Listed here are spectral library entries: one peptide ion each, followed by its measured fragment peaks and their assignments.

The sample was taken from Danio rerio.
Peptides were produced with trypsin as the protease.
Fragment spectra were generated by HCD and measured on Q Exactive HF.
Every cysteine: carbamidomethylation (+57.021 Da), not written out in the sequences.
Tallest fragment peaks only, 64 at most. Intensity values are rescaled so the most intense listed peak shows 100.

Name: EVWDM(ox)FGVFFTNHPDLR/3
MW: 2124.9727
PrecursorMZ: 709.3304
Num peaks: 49
159.0917 65 imm. W
170.0597 7
175.1194 6 y1
183.1127 23
187.0867 8
187.4972 5
201.1238 48 a2
217.2057 12
217.2249 15
217.2430 12
217.2625 13
229.1193 7 b2
263.0685 11 internal DM(ox)
265.1205 7
288.2032 100 y2
293.1137 12
302.1136 12 internal WD
303.9549 8
303.9940 30
315.8083 7
404.4366 6
449.1485 11 internal WDM(ox)
475.7556 7
500.2849 31 y4
502.2189 6
512.2117 12 b4-H2O
573.7856 19 y9 2+
606.2750 10
621.9504 10
627.6190 26
651.8303 21 y11 2+
681.9893 8
691.0223 12
722.5624 7
725.3661 24 y12 2+
751.3798 10 y6
798.8898 7 y13 2+
799.3807 14
824.3921 7
824.9043 11
852.4288 25 y7
856.4014 20 y14 2+
913.5250 11
949.4417 13 y15 2+
999.4995 14 y8
1012.5753 10
1125.6593 8
1146.5706 26 y9
1302.6686 11 y11
Assignment confidence: very high, 99%

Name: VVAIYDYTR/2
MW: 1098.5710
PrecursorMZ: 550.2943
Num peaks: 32
147.1127 12
157.1335 11 internal AI-CO
169.1335 20
171.1142 7 internal VA
171.1489 58 a2
175.1184 9 y1
185.1284 12 internal AI
187.1437 7
199.1441 38 b2
216.3799 53
216.4068 22
233.1648 17
270.1814 23 b3
303.9874 21
310.1761 8
342.1424 9
370.6563 10
388.2199 6
439.2303 17 y3
442.7607 10
554.2555 11 y4
599.3554 8
682.3797 8
717.3216 49 y5
765.3666 7
795.4593 8
830.4018 20 y6
840.4574 24
884.5165 12
901.4410 100 y7
1000.5051 14 y8
1071.8989 7
Assignment confidence: very high, 99%

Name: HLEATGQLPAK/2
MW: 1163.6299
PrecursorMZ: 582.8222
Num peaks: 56
147.1131 24 y1
158.9131 12
173.1291 11
185.7286 13
189.0521 15
202.0875 12
202.1069 58
208.1079 21
209.0918 27
210.5071 13
212.0669 13
214.0345 17
217.7976 61
217.8244 52
223.1553 67 a2
226.0825 14
226.1187 43
230.0771 56
231.0608 26
243.1441 69
244.0931 15
249.0715 91
249.1208 14
251.1497 73 b2
263.1035 21
277.1194 22
284.1235 35
303.9955 23
315.2019 82 y3
324.0829 19
341.1084 16
363.1156 32
392.1507 13
394.2071 15
403.1997 20
411.2338 35
431.1898 19
509.2379 18
526.2610 100
560.2357 43
564.3345 20
604.1882 19
656.3026 25
673.3278 58
674.2895 24
737.3597 30 b7
769.0721 18
785.3354 17
790.3010 19
802.3646 61
850.4442 26 b8
896.4800 17 y9-H2O
905.3046 17
914.4918 74 y9
917.4307 23
1027.5704 33 y10
Assignment confidence: very high, 99%